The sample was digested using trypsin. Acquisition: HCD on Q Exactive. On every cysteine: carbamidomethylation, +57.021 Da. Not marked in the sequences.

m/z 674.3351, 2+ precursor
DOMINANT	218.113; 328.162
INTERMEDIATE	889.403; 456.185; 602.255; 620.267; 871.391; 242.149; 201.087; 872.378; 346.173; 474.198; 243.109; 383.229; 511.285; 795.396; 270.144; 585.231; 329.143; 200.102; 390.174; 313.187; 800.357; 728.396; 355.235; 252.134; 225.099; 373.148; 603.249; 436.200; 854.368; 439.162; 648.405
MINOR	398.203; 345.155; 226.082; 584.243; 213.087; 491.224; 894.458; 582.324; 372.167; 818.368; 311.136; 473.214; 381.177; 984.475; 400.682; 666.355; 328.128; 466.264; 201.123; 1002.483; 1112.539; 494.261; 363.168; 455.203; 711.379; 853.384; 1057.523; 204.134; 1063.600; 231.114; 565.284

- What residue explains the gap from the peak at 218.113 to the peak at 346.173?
  The residue matching the gap of 128.060 is glutamine (Q), residue mass 128.059.

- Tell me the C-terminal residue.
  Q = glutamine.

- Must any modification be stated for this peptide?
  Negative.

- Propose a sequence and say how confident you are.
  QNFTEPTAIQAQ
Match confidence: very strong, 99%
Also possible: none in contention

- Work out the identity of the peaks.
  y2 at 218.113, y3-H2O at 328.162, b8 at 889.403, b5-H2O at 602.255, b5 at 620.267, b8-H2O at 871.391, IQ internal at 242.149, y2-NH3 at 201.087, b8-NH3 at 872.378, y3 at 346.173, b4-NH3 at 474.198, b2 at 243.109, PTAI internal at 383.229, PTAIQ internal at 511.285, PTA internal at 270.144, y3-NH3 at 329.143, y2-H2O at 200.102, b3 at 390.174, AIQ internal at 313.187, b7-H2O at 800.357, y7 at 728.396, PTA-H2O internal at 252.134, b2-H2O at 225.099, b3-NH3 at 373.148, NFT-H2O internal at 345.155, b2-NH3 at 226.082, b4 at 491.224, PTAIQA internal at 582.324, b3-H2O at 372.167, b7 at 818.368, b4-H2O at 473.214, b9-H2O at 984.475, b9 at 1002.483, b10-H2O at 1112.539, NFT internal at 363.168

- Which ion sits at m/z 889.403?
  mz=889.403; ion=b8; description=the first 8 residues (QNFTEPTA), charge 1+

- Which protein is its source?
  Probable ATP-dependent RNA helicase DDX5 (DDX5, P17844), residues 112 to 123.